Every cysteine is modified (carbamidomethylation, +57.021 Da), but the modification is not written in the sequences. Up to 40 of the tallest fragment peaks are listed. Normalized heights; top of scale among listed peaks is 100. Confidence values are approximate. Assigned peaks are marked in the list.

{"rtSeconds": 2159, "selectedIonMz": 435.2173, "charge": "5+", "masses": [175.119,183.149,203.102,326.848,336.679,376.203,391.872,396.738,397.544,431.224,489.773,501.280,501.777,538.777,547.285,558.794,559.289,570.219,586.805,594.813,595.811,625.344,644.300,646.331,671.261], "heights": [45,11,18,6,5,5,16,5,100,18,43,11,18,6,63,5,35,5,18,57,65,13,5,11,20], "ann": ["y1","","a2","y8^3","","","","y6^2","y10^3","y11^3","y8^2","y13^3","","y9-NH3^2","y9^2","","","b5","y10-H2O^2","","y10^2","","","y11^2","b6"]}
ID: TESHDTPITPDGEARPHRR - fairly confident
Calculated mass: 2171.0468 Da | Precursor mass error: +1.5 ppm | Explained intensity: 72% | Backbone bonds with an ion: 8 of 18 | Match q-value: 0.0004 | Residues the ladder does not order: T1-D5, P7-I8, G12-E13, A14-R18

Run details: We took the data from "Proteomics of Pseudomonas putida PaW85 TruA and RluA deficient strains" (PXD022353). Source organism: Pseudomonas putida KT2440. Peptides were produced with trypsin as the protease. Note that the instrument was LTQ Orbitrap XL.